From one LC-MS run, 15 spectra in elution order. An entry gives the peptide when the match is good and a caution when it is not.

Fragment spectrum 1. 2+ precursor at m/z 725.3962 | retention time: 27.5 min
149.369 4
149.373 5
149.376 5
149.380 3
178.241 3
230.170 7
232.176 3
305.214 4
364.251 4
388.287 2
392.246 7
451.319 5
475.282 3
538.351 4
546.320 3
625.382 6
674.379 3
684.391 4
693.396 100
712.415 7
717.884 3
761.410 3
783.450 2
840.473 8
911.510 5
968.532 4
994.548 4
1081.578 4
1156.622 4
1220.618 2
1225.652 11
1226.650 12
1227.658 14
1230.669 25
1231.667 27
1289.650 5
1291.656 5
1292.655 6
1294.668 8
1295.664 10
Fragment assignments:
- 305.214: whole tag
- 364.251: a1
- 392.246: b1
- 451.319: y1
- 475.282: b2-CH4SO
- 538.351: y2
- 546.320: b3-CH4SO
- 625.382: y3
- 674.379: b5-CH4SO
- 693.396: p-CH4SO++
- 712.415: y4
- 761.410: b6-CH4SO
- 783.450: y5
- 840.473: y6
- 911.510: y7
- 994.548: y8-CH4SO
Top candidate: [+304.2071]-SM[+15.9949]AGASSSK[+304.2071]
ID confidence: fairly confident
Alternatives: n/a
Elemental formula: C47[13C]14H106N12[15N]4O21S
Precursor error: -0.8 ppm
Neutral mass: 1448.778 Da
Peptide ends: one end was not made by the enzyme

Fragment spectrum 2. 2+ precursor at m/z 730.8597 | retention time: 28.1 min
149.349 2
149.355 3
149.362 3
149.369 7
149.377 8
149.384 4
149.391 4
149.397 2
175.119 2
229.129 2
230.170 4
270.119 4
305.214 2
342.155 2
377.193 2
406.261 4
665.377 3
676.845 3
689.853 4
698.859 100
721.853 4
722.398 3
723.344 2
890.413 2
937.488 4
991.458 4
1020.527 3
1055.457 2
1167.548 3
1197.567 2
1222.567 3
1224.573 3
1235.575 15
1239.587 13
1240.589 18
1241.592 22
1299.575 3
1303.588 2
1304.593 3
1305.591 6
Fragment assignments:
- 175.119: y1
- 305.214: whole tag
- 377.193: y2
- 406.261: b1
- 665.377: b4
- 698.859: p-CH4SO++
- 721.853: p-H2O++
- 722.398: b5
- 890.413: y9-CH4SO
- 937.488: b8
- 991.458: y10-CH4SO
- 1020.527: b9-CH4SO
- 1055.457: y10
Top candidate: [+304.2071]-TTSAGTGGM[+15.9949]W[+15.9949]R
ID confidence: tentative
Alternatives: n/a
Neutral mass: 1459.705 Da

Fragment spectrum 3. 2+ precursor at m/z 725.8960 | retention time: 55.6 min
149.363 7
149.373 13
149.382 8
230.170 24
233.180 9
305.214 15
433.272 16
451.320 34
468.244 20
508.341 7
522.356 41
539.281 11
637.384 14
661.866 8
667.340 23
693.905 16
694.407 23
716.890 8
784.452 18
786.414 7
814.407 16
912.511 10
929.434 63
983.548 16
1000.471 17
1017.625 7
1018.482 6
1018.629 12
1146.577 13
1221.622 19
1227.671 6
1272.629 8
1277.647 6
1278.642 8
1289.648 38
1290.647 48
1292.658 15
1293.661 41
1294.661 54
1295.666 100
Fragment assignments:
- 305.214: whole tag
- 451.320: y1
- 468.244: b1
- 522.356: y2
- 539.281: b2
- 637.384: y3
- 667.340: b3
- 716.890: p-H2O++
- 784.452: y4
- 786.414: a4
- 814.407: b4
- 912.511: y5
- 929.434: b5
- 983.548: y6
- 1000.471: b6
Top candidate: [+304.2071]-M[+31.9898]AQFDAK[+304.2071]
ID confidence: fairly confident
Alternatives: n/a
Elemental formula: C51[13C]14H105N11[15N]4O19S
Precursor error: -0.6 ppm
Neutral mass: 1449.777 Da

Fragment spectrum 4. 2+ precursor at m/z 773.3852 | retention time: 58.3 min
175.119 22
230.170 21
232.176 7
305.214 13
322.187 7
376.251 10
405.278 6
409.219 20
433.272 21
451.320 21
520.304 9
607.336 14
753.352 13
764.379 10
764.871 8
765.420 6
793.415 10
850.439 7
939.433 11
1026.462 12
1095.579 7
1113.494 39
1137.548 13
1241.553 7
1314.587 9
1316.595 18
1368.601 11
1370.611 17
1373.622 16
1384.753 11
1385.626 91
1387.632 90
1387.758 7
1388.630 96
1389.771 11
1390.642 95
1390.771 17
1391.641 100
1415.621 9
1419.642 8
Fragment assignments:
- 175.119: y1
- 305.214: whole tag
- 322.187: y2
- 405.278: a1
- 409.219: y3
- 433.272: b1
- 520.304: b2
- 607.336: b3
- 753.352: y7
- 764.379: p-H2O++
- 764.871: p-NH3++
- 765.420: a4
- 793.415: b4
- 850.439: b5
- 939.433: y8
- 1026.462: y9
- 1113.494: y10
- 1137.548: b8
Top candidate: [+304.2071]-QSSWGTGESFR
ID confidence: confident
Alternatives: n/a
Elemental formula: C61[13C]7H101N17[15N]2O22
Precursor error: +0.9 ppm
Neutral mass: 1544.756 Da
Peptide ends: one end was not made by the enzyme

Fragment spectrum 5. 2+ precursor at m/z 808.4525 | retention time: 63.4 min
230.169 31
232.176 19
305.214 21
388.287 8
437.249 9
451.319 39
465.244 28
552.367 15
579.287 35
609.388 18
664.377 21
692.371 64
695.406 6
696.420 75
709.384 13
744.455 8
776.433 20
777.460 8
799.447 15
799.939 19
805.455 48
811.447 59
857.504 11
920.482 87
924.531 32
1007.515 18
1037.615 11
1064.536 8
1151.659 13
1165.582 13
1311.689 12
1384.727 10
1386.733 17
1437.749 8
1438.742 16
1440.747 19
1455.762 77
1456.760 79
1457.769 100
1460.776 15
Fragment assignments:
- 305.214: whole tag
- 437.249: a1
- 451.319: y1
- 465.244: b1
- 552.367: y2
- 579.287: b2
- 609.388: y3
- 664.377: a3
- 692.371: b3
- 696.420: y4
- 777.460: a4
- 799.447: p-H2O++
- 799.939: p-NH3++
- 805.455: b4
- 811.447: y5
- 920.482: b5
- 924.531: y6
- 1007.515: b6
- 1037.615: y7
- 1064.536: b7
- 1151.659: y8
- 1165.582: b8
Top candidate: [+304.2071]-C[+57.0215]NLIDSGTK[+304.2071]
ID confidence: confident
Alternatives: n/a
Elemental formula: C56[13C]14H120N14[15N]4O22S
Precursor error: +0.5 ppm
Neutral mass: 1614.890 Da
Peptide ends: one end was not made by the enzyme

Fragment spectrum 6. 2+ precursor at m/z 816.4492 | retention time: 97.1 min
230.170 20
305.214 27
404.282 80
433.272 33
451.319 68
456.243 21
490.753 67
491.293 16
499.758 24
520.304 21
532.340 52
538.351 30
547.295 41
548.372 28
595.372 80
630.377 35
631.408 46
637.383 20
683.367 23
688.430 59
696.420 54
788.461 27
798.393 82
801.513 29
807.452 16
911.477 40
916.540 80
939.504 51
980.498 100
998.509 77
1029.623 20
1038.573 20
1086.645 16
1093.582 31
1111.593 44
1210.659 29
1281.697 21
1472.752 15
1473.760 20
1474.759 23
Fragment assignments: no ion series assigned
Top candidate: no reliable match
Neutral mass: 1630.884 Da

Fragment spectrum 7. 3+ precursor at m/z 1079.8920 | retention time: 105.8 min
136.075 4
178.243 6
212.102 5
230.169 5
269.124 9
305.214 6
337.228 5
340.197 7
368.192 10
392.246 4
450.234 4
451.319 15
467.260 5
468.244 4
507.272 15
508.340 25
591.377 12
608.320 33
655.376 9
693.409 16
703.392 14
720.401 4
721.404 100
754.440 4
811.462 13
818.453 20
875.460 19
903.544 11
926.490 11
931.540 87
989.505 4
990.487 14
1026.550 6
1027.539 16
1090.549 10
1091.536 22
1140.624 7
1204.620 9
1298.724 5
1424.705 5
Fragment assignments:
- 136.075: imm Y
- 212.102: int PN
- 269.124: int PNG
- 305.214: whole tag
- 368.192: int PNGV
- 392.246: b1
- 451.319: y1
- 467.260: int PNGVV
- 507.272: b2
- 508.340: y2
- 591.377: y3-CH4SO
- 608.320: b3
- 655.376: y3
- 693.409: a4
- 703.392: b4-H2O
- 721.404: b4
- 754.440: y4-CH4SO
- 811.462: y5-CH4SO
- 818.453: b5
- 875.460: y5
- 903.544: a6
- 926.490: y6-CH4SO
- 931.540: b6
- 990.487: y6
- 1027.539: y7-CH4SO
- 1091.536: y7
- 1140.624: y8-CH4SO
- 1204.620: y8
- 1298.724: b10
- 1424.705: y10
Top candidate: [+304.2071]-SDTIPIPNGVVTNNSGYITN[+0.9840]GYM[+15.9949]GK[+304.2071]
ID confidence: confident
Alternatives: n/a
Elemental formula: C129[13C]14H227N31[15N]4O47S
Precursor error: +0.7 ppm
Neutral mass: 3236.654 Da

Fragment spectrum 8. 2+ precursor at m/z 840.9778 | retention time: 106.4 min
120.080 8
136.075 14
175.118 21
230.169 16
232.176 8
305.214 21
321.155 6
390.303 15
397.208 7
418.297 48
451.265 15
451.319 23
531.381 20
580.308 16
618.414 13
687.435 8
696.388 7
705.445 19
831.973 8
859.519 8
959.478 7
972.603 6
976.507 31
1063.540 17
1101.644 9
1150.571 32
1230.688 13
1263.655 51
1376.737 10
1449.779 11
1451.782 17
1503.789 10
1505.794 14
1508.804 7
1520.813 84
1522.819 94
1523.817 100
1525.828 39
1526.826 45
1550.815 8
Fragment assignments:
- 136.075: imm Y
- 175.118: y1
- 305.214: whole tag
- 321.155: y2-NH3
- 390.303: a1
- 397.208: int PGLE
- 418.297: b1
- 451.265: y3
- 531.381: b2
- 580.308: y4
- 618.414: b3
- 687.435: b4-H2O
- 705.445: b4
- 831.973: p-H2O++
- 859.519: b6
- 959.478: y8-NH3
- 972.603: b7
- 976.507: y8
- 1063.540: y9
- 1101.644: b8
- 1150.571: y10
- 1230.688: b9
- 1263.655: y11
Top candidate: [+304.2071]-LLSSPGLEELYR
ID confidence: confident
Alternatives: n/a
Elemental formula: C70[13C]7H126N16[15N]2O23
Precursor error: -0.5 ppm
Neutral mass: 1679.941 Da
Peptide ends: one end was not made by the enzyme

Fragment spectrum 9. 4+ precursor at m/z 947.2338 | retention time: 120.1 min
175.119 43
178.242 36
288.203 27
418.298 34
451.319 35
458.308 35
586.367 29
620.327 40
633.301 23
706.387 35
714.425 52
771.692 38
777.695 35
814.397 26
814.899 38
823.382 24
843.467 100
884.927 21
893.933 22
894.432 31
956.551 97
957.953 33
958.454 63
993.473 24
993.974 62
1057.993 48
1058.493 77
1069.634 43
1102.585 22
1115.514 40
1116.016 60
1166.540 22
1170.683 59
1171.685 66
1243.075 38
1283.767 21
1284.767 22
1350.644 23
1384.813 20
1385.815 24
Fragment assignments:
- 175.119: y1
- 288.203: y2
- 418.298: b1
- 458.308: y4
- 586.367: y5
- 620.327: b8++
- 706.387: b3
- 714.425: y6
- 814.397: b11++
- 814.899: b11++ isotope
- 843.467: y7
- 956.551: y8
- 957.953: b14++
- 958.454: b14++ isotope
- 993.473: b15++
- 993.974: b15++ isotope
- 1057.993: b16++
- 1058.493: b16++ isotope
- 1069.634: y9
- 1102.585: b7
- 1170.683: y10
- 1171.685: y10 isotope
- 1243.075: b20-NH3++
- 1283.767: y11
- 1284.767: y11 isotope
- 1384.813: y12
- 1385.815: y12 isotope
Top candidate: [+304.2071]-LC[+57.0215]QPEGIHIC[+57.0215]DGTEAENTATLTLLEQQGLIR via the M+1 peak
ID confidence: fairly confident
Alternatives: [+304.2071]-LC[+57.0215]QPEGIHIC[+57.0215]DGTEAEN[+0.9840]TATLTLLEQQGLIR - doubtful
Either deamidation, or the instrument picked a heavier isotope.
Elemental formula: C154[13C]7H267N43[15N]2O55S2
Neutral mass: 3784.906 Da (M+1 peak)

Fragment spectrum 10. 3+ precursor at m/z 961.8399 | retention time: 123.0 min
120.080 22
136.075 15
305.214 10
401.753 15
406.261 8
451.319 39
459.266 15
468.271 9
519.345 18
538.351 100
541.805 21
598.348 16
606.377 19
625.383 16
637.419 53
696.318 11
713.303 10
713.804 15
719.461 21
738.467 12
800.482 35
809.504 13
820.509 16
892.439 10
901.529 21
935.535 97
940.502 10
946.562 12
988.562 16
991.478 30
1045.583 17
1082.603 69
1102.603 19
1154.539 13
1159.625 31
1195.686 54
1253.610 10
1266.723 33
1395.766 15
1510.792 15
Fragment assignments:
- 305.214: whole tag
- 451.319: y1
- 538.351: y2
- 625.383: y3
- 696.318: b3
- 738.467: y4
- 809.504: y5
- 892.439: b5
- 946.562: y6
Top candidate: [+304.2071]-M[+15.9949]EDPVC[+57.0215]ENEILATLHAISSK[+304.2071] via the M+2 peak
ID confidence: fairly confident
Alternatives: n/a
Elemental formula: C111[13C]14H207N27[15N]4O41S2
Neutral mass: 2882.498 Da (M+2 peak)

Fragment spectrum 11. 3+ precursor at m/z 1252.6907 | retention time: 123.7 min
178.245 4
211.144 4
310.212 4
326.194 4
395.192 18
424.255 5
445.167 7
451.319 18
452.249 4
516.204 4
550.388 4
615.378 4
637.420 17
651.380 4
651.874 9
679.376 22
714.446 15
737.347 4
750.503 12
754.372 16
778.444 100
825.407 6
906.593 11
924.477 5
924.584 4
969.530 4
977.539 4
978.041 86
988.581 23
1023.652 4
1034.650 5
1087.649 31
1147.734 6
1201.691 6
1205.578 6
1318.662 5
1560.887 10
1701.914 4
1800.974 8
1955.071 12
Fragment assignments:
- 211.144: int PI
- 310.212: y3-H2O++
- 395.192: int PPAE
- 424.255: a1
- 445.167: int NTND
- 451.319: y1
- 452.249: b1
- 550.388: y2
- 615.378: b3-CH4SO
- 637.420: y3
- 651.380: a3
- 679.376: b3
- 714.446: b4-CH4SO
- 750.503: y4
- 778.444: b4
- 906.593: y6
- 924.584: b6-CH4SO
- 969.530: y16-NH3++
- 978.041: y16++
- 988.581: b6
- 1023.652: b7-CH4SO
- 1034.650: y7
- 1087.649: b7
- 1147.734: y8
- 1201.691: b8
- 1560.887: y12
- 1701.914: b13
- 1800.974: b14
- 1955.071: y16
Top candidate: [+304.2071]-M[+15.9949]NIVPIVNTNDAVVPPAEPNSDLQGVISVK[+304.2071] via the M+1 peak
ID confidence: confident
Alternatives: n/a
Elemental formula: C153[13C]14H278N38[15N]4O52S
Neutral mass: 3755.050 Da (M+1 peak)

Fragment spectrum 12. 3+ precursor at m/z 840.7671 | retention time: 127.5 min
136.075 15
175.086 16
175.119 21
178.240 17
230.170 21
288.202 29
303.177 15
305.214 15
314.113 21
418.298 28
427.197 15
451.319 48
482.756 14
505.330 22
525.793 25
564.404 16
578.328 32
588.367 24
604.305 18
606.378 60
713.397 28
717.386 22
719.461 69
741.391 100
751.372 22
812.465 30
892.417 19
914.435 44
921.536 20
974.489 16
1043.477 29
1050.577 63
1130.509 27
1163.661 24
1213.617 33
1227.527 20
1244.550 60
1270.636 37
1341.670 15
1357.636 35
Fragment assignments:
- 136.075: imm Y
- 175.119: y1
- 303.177: y2
- 305.214: whole tag
- 505.330: b2
- 588.367: b3-H2O
- 604.305: y5
- 606.378: b3
- 719.461: b4
- 751.372: y6
- 892.417: y14-H2O++
- 914.435: y7
- 921.536: b5
- 1043.477: y8
- 1050.577: b6
- 1130.509: y9
- 1163.661: b7
- 1227.527: y10-NH3
- 1244.550: y10
- 1357.636: y11
Top candidate: [+304.2071]-TVTIW[+15.9949]EIINSEYFTAEQR
ID confidence: fairly confident
Alternatives: n/a
Elemental formula: C108[13C]7H175N25[15N]2O36
Precursor error: -2.9 ppm
Neutral mass: 2519.279 Da

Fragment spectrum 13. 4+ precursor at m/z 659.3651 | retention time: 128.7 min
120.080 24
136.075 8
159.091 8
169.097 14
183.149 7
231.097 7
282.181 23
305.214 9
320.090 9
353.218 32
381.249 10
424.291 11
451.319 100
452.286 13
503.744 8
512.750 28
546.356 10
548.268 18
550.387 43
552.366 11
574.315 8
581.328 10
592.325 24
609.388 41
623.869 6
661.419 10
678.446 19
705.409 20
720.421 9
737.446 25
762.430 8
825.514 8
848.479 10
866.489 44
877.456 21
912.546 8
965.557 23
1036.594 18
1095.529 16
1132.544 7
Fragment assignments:
- 120.080: imm F
- 231.097: int TE
- 305.214: whole tag
- 320.090: int GDM[+15.9949]
- 451.319: y1
- 550.387: y2
- 574.315: b3-H2O
- 592.325: b3
- 661.419: y3-NH3
- 678.446: y3
- 705.409: b4
- 762.430: b5
- 825.514: y4
- 877.456: b6
- 912.546: y5
- 1095.529: b8
Top candidate: [+304.2071]-EGTIGDM[+15.9949]AILGITESFQVK[+304.2071] via the M+1 peak
ID confidence: confident
Alternatives: n/a
Elemental formula: C104[13C]14H195N23[15N]4O37S
Neutral mass: 2633.431 Da (M+1 peak)

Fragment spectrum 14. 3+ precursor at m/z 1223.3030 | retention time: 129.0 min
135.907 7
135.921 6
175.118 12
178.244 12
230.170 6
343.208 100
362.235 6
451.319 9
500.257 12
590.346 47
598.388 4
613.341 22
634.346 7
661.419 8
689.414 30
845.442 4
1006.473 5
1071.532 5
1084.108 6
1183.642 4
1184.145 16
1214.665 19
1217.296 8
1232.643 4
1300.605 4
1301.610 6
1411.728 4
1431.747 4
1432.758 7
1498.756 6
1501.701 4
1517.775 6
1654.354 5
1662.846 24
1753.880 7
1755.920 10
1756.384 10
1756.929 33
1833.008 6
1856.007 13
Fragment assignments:
- 175.118: y1
- 343.208: y3
- 362.235: b1
- 634.346: b5
- 845.442: b8
- 1071.532: b10
- 1183.642: y22++
- 1184.145: y22++ isotope
- 1232.643: y23-NH3++
- 1300.605: b13
- 1301.610: b13 isotope
Top candidate: [+304.2071]-GTGGGPGGPEGGDAEGPITALTFLYLPRPPADPAR via the M+2 peak
ID confidence: tentative
Alternatives: n/a
Neutral mass: 3666.887 Da (M+2 peak)

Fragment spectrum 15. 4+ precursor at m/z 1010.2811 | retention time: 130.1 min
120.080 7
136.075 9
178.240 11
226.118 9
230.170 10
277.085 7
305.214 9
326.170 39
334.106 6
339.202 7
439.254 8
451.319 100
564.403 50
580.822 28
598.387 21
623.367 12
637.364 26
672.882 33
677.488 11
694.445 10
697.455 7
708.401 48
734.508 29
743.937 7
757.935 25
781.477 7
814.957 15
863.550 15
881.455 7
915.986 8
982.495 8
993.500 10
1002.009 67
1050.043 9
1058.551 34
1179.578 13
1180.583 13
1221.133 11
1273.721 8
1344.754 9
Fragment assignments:
- 136.075: imm Y
- 277.085: int M[+15.9949]E
- 305.214: whole tag
- 326.170: int DLP
- 334.106: int DAM[+15.9949]
- 439.254: int DLPL
- 451.319: y1
- 564.403: y2
- 580.822: b8++
- 637.364: b9++
- 672.882: b10++
- 677.488: y3
- 694.445: b3
- 708.401: b11++
- 734.508: y4
- 757.935: b12++
- 781.477: b4
- 814.957: b13++
- 863.550: y5
- 915.986: b15++
- 993.500: b17-NH3++
- 1002.009: b17++
- 1050.043: b18-NH3++
- 1058.551: b18++
- 1221.133: b21++
- 1273.721: b9
- 1344.754: b10
Top candidate: [+304.2071]-YLLSHGANIAAVNSDGDLPLDLAESDAM[+15.9949]EGLLK[+304.2071] via the M+1 peak
ID confidence: confident
Alternatives: n/a
Elemental formula: C164[13C]14H288N40[15N]4O59S
Neutral mass: 4037.095 Da (M+1 peak)

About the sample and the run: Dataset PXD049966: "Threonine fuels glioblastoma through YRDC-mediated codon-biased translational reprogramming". The specimen is from Homo sapiens. Sample conditions: strain: GSC456; material: glioblastoma stem cells; health: glioblastoma; fraction: 04. Proteins were proteolysed with trypsin. Data were collected with HCD fragmentation on Orbitrap Fusion Lumos.